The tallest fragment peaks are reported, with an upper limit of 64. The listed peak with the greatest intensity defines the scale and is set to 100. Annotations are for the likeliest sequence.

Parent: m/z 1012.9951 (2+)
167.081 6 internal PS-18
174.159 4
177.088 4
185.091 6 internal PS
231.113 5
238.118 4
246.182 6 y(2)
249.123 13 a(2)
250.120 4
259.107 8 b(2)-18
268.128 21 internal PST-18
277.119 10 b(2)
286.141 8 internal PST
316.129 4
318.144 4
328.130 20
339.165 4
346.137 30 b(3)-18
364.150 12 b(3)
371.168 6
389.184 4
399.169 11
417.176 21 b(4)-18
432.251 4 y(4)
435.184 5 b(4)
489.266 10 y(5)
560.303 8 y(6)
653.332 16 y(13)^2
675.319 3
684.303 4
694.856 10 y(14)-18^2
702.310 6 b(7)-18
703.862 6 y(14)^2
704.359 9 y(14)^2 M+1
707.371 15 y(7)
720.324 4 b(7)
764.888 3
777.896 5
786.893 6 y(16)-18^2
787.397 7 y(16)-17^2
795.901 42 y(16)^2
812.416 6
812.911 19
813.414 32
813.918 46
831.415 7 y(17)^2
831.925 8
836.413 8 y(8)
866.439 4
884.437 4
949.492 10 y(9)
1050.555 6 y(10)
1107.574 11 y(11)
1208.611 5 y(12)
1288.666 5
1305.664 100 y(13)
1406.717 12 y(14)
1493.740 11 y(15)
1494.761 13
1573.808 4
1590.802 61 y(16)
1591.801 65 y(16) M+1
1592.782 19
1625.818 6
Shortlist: {"EFSAPSTPTGTLEFAGGEVK": "firm"}
Molecular formula: C90H137N21O32
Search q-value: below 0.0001
Neutral mass: 2023.976 Da

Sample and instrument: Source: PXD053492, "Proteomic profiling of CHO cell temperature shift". The sample material stems from Cricetulus griseus. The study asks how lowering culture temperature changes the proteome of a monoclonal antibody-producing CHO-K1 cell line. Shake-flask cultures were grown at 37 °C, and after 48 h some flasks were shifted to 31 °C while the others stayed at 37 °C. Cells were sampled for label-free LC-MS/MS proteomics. Sample details: strain: CHO-K1 (monoclonal antibody producing); material: cells; medium: SFM-II; treatment: 37 °C (no shift). Digested with trypsin. The measurements used Orbitrap Eclipse as the mass spectrometer and HCD for fragmentation.